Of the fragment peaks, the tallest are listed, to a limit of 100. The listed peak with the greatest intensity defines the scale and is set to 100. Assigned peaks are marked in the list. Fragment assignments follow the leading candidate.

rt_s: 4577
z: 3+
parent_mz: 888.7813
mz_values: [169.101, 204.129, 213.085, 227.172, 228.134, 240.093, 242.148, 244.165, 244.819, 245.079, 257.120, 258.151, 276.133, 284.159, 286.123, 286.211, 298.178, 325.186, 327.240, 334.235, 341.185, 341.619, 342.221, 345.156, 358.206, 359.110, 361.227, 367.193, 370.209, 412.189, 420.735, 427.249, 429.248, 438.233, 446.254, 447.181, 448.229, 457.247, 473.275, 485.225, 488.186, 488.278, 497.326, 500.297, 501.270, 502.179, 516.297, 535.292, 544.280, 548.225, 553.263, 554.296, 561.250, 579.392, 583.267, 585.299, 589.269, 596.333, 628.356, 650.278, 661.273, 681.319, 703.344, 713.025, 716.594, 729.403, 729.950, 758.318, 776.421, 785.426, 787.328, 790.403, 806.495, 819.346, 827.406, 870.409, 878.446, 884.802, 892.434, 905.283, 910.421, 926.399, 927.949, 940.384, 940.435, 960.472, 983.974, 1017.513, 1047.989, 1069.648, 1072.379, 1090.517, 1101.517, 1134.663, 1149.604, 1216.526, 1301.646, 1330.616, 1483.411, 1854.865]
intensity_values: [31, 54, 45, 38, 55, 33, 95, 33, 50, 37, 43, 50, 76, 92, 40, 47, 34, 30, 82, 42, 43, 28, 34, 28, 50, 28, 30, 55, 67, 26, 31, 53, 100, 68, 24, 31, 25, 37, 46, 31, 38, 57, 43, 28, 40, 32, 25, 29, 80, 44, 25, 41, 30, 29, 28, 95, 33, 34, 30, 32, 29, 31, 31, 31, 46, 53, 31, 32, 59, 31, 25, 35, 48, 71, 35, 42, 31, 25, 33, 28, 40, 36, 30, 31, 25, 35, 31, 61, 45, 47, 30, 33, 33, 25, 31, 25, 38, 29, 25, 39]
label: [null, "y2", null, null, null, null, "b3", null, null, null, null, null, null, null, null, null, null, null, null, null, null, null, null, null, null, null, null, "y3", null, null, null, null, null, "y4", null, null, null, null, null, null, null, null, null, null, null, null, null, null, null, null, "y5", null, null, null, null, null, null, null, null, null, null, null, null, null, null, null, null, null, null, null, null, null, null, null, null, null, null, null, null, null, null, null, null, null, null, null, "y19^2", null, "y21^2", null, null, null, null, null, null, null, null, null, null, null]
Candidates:
1. LGALSGAGALSLATYGAHGAQFPDAYGK (toss-up)

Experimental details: Sample: Rattus norvegicus. The study asks how donor age affects liver graft quality during normothermic ex vivo machine perfusion. Livers from 3- and 12-month-old rats were either perfused for 6 hours at 37 °C or kept in static cold storage as reference (6 per group). Liver tissue and bile after perfusion were analysed by label-free proteomics. Digest: trypsin. The instrument used was impact II.